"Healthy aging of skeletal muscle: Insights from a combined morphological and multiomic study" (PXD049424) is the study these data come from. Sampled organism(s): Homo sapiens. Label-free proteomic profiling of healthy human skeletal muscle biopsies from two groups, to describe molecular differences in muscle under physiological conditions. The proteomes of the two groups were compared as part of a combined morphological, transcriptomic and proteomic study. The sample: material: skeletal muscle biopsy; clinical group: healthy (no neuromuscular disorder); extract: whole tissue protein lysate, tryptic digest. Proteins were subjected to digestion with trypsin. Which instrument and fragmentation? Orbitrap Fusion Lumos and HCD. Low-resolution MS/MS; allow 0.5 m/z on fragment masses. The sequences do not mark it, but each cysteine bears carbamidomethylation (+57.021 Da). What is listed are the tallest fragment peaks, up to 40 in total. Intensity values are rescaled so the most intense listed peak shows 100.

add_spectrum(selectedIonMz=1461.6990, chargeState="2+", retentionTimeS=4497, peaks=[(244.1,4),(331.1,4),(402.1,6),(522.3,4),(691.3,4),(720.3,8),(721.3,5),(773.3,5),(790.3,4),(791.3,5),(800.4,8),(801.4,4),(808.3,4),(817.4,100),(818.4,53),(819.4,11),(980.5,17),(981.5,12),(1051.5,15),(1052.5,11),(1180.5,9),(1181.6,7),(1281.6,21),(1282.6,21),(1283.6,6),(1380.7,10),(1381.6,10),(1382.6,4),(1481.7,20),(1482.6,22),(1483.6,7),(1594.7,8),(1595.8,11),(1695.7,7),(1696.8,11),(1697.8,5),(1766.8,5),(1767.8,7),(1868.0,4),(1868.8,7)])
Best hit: ASNEYGSVSCTATLTVTEAYPPTFLSR
Confidence: high, 99%
Molecular formula: C127H196N32O45S | Monoisotopic mass: 2921.3753 Da | Precursor mass error: +2.8 ppm | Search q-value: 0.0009 | Protein: Titin (TTN, Q8WZ42) | Residues: 4457-4483 | Organism: Homo sapiens
Identified fragments: y7 (817.4), y7 13C (818.4), y13 13C (1482.6), y11 13C (1282.6), y11 (1281.6), y13 (1481.7), y8 (980.5), y9 (1051.5), y8 13C (981.5), y9 13C (1052.5), y12 (1380.7), y12 13C (1381.6), y10 (1180.5), y7-NH3 (800.4), y14 (1594.7), y6 (720.3), y15 (1695.7), y10 13C (1181.6), b4 (402.1), y16 (1766.8), b8-NH3 (791.3), y7-NH3 13C (801.4), b8-H2O (790.3), y4 (522.3), b7-H2O (691.3), y17 (1868.0), y2-H2O (244.1), b8 (808.3)